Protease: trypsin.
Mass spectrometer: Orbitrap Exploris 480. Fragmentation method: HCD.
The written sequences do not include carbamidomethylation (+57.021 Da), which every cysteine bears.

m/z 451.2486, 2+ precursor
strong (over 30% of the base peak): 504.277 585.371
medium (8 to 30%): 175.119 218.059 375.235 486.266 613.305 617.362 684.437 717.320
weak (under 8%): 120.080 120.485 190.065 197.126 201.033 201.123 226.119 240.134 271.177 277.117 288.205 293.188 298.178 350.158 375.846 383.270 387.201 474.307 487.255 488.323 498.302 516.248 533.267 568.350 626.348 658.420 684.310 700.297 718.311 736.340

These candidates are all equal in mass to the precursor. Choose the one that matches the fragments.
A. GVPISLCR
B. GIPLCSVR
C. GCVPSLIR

C, peptide GCVPSLIR.

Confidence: 98%
Fragment assignments: 175.119 = y1 | 288.205 = y2 | 488.323 = y4 | 585.371 = y5 | 293.188 = y5++ | 684.437 = y6 | 218.059 = b2 | 271.177 = y2-NH3 | 568.350 = y5-NH3 | 190.065 = a2 | 201.123 = internal SL | 298.178 = internal PSL